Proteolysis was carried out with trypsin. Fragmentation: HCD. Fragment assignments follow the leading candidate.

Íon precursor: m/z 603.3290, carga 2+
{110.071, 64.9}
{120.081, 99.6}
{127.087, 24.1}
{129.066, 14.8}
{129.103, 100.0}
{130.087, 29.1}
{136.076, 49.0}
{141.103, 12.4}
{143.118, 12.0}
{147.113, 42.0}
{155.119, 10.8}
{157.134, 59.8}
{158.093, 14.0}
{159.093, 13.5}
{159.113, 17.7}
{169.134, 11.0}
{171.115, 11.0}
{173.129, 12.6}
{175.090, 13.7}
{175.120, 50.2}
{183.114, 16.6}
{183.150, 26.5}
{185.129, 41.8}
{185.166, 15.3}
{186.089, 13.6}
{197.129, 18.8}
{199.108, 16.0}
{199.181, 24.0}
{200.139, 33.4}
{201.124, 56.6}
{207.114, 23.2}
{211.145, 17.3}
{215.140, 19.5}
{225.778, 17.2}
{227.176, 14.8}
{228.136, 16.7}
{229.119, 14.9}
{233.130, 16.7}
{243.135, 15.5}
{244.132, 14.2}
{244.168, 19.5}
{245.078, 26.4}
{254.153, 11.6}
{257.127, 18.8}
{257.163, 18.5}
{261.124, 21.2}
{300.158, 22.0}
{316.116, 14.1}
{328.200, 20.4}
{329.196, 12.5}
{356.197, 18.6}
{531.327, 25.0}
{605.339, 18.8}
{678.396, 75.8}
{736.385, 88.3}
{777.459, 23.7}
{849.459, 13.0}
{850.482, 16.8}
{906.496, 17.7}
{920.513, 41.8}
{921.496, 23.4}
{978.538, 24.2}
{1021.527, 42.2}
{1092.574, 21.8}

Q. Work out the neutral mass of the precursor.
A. In daltons, 1204.643, from (m/z − 1.00728) × 2.

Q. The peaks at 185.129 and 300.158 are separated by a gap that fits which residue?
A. Gap: 115.029 | Match: aspartate (D) | Residue mass: 115.027

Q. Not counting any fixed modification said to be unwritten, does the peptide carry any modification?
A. No modifications to list.

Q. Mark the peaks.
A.
175.120: y(1) +R
531.327: y(5)
678.396: y(6) +F
777.459: y(7) +V
1021.527: y(9) +DE
1092.574: y(10) +A
185.129: b(2) +LA
300.158: b(3) +D
158.093: y(1)-NH3
257.163: y(5)-H2O++
157.134: a(2)
316.116: ADE internal
120.081: immonium F

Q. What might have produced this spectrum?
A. LADEVFSIVGR 99%

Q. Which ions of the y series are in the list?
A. y1, y5, y6, y7, y9 and y10.

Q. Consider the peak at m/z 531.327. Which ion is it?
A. The annotation at m/z 531.327 is y(5), which stands for the last 5 residues (SIVGR), charge 1+.

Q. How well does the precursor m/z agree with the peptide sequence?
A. Taking 603.3299 as the calculated m/z, the error equals -1.4 ppm.

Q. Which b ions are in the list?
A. b2 and b3.